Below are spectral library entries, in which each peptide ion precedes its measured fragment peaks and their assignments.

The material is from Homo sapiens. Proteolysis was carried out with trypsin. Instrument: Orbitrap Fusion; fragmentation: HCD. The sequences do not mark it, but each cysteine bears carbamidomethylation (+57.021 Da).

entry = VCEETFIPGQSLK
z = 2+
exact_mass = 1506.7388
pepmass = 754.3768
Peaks
173.425 4%
199.071 2%
232.112 2% <a2>
243.079 8%
260.106 9% <b2>
283.140 7% <PGQ internal>
290.081 5% <CE internal>
298.141 2%
342.130 2%
347.227 2% <y3>
360.148 2%
370.174 2% <PGQS internal>
389.148 6% <b3>
414.972 2%
419.122 8% <CEE internal>
455.261 2%
465.242 3%
483.256 5% <PGQSL internal>
502.159 2%
518.193 2% <b4>
520.174 2% <CEET internal>
611.350 3% <y6-H2O>
629.363 100% <y6>
649.220 2%
742.446 16% <y7>
748.298 2% <b6-H2O>
889.512 12% <y8>
990.561 13% <y9>
1119.613 10% <y10>
1120.602 2%
1230.645 2% <y11-H2O>
1248.642 12% <y11>
$$$$
Probability correct: 99%

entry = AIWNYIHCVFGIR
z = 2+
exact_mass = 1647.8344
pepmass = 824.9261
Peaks
136.076 16% <immonium Y>
142.343 9%
148.125 26%
157.133 13% <a2>
159.092 46% <immonium W>
173.426 26%
301.130 15% <WN internal>
724.345 14% <y11-NH3²⁺>
732.867 15% <y11²⁺>
751.395 36% <y6>
816.402 13% <prec-NH3²⁺>
888.449 100% <y7>
889.469 16%
1001.530 48% <y8>
1164.588 34% <y9>
1165.616 27%
1278.634 54% <y10>
1464.724 16% <y11>
$$$$
Probability correct: 99%

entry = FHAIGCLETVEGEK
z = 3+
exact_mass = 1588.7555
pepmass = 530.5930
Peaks
129.102 27% <y1-H2O>
147.112 23% <y1>
173.128 35% <TV-CO internal>
195.088 32%
201.123 26% <TV internal>
228.135 25%
239.114 57%
285.135 36% <b2>
291.167 27%
333.176 48% <y3>
352.198 28%
356.170 39% <b3>
406.190 16%
444.207 25% <y4-H2O>
462.218 62% <y4>
466.241 28%
469.255 24% <b4>
505.262 26%
526.273 22% <b5>
543.304 12%
561.289 36% <y5>
579.323 50%
580.314 25%
595.294 25%
642.321 25%
658.310 12% <a6>
662.337 100% <y6>
678.397 38%
679.376 11%
686.307 89% <b6>
699.340 83%
760.410 13%
773.364 36% <y7-H2O>
777.461 12%
791.379 43% <y7>
799.390 28% <b7>
812.428 64%
859.483 30%
911.503 49%
1010.564 27%
$$$$
Probability correct: 99%

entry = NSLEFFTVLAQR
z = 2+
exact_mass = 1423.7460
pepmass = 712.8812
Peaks
120.081 17% <immonium F>
315.165 20% <b3>
339.165 37%
487.295 24% <y4>
586.371 26%
613.330 23%
687.411 71% <y6>
717.382 23%
834.475 88% <y7>
981.542 100% <y8>
982.559 34%
1110.584 90% <y9>
$$$$
Probability correct: 99%